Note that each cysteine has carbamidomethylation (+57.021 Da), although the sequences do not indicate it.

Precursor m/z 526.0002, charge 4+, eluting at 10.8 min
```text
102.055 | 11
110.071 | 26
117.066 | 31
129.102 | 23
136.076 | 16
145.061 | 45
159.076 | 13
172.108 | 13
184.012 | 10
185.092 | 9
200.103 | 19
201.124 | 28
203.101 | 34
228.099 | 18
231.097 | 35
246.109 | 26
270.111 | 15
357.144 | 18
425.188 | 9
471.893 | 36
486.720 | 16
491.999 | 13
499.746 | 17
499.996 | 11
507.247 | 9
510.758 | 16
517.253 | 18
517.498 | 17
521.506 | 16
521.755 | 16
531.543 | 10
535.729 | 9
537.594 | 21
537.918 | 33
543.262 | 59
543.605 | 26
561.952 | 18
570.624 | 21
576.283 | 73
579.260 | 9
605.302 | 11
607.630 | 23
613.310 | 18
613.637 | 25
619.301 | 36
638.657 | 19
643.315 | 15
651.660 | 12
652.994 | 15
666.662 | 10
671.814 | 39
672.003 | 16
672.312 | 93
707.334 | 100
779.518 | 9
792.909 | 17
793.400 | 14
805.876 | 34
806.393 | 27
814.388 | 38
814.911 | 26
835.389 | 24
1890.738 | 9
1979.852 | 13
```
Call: SGTEVGR(+0.98)AGKGQHYEGSSHR - 65%; or SGTEVGRAGKGQHYEGSSHR picked at isotope +1 - 35%
Protein match: Cornulin (CRNN, Q9UBG3)
Protein positions: 119-138
Taxon: Homo sapiens
Annotation (first sequence): [(543.262, "y5"), (672.312, "y6 +E"), (486.720, "y8^2 +HY"), (579.260, "y10^2 +GQ"), (643.315, "y11^2 +K"), (671.814, "y12^2 +G"), (707.334, "y13^2 +A"), (471.893, "y13^3"), (814.388, "y15^2 +GR(+0.98)"), (576.283, "y16^3 +V"), (619.301, "y17^3 +E"), (145.061, "b2 +SG"), (246.109, "b3 +T"), (805.876, "y15-17^2"), (228.099, "b3-18"), (357.144, "b4-18"), (117.066, "a2"), (521.506, "parent-18^4"), (159.076, "int(GT)"), (203.101, "int(TE-28)"), (231.097, "int(TE)"), (102.055, "E immonium"), (110.071, "H immonium"), (136.076, "Y immonium"), (521.755, "parent-18^4 13C")]

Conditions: Species sampled: Homo sapiens. Enzyme used for proteolysis: trypsin. The fragments were produced by HCD.